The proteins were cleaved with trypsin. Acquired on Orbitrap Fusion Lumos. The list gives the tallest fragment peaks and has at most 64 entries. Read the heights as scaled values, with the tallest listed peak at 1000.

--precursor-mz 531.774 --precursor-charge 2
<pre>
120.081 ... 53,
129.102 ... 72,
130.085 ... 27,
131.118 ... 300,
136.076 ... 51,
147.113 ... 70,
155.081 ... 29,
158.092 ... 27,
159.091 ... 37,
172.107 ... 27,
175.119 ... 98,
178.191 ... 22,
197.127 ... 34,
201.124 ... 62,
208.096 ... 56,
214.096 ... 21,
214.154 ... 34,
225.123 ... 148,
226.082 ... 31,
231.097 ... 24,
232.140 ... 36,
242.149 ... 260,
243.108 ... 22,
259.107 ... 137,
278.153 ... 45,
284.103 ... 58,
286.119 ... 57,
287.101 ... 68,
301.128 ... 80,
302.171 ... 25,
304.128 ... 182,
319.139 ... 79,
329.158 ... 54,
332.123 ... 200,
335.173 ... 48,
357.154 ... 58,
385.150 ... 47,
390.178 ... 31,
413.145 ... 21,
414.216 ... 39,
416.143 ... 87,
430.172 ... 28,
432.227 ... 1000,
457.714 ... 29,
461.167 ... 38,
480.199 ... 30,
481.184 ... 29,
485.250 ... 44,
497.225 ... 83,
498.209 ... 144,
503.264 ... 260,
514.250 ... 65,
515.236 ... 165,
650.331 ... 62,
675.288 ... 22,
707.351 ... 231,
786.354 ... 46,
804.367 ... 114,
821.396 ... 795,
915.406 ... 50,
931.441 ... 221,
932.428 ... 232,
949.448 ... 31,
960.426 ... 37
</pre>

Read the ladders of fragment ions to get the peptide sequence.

The precursor m/z of 531.774 at charge 2+ translates to a neutral mass of 1061.533 Da.

From a start of water plus a proton (19.018), the y ions read from the C-terminal end:
y1 147.113: +128.095 = K
y2 278.153: +131.040 = M
y3 335.173: +57.020 = G
y4 432.227: +97.054 = P
y5 503.264: +71.037 = A
y6 650.331: +147.067 = F
y7 707.351: +57.020 = G
y8 821.396: +114.045 = N
y9 949.448: +128.052 = Q
End of the y ladder to MH+: 113.09 = L/I

Matched to LQNGFAPGMK, 1061.533 Da calc. These steps cannot tell L from I.

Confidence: near certain
Fragment ions: 120.08 (imm. F), 129.10 (y1-H2O), 130.09 (y1-NH3), 147.11 (y1), 155.08 (int PG), 214.15 (a2), 225.12 (b2-NH3), 242.15 (b2), 243.11 (int QN), 278.15 (y2), 286.12 (int PGM), 319.14 (int NGF), 335.17 (y3), 390.18 (int NGFA), 414.22 (y4-H2O), 432.23 (y4), 503.26 (y5), 650.33 (y6), 707.35 (y7), 804.37 (y8-NH3), 821.40 (y8), 932.43 (y9-NH3), 949.45 (y9)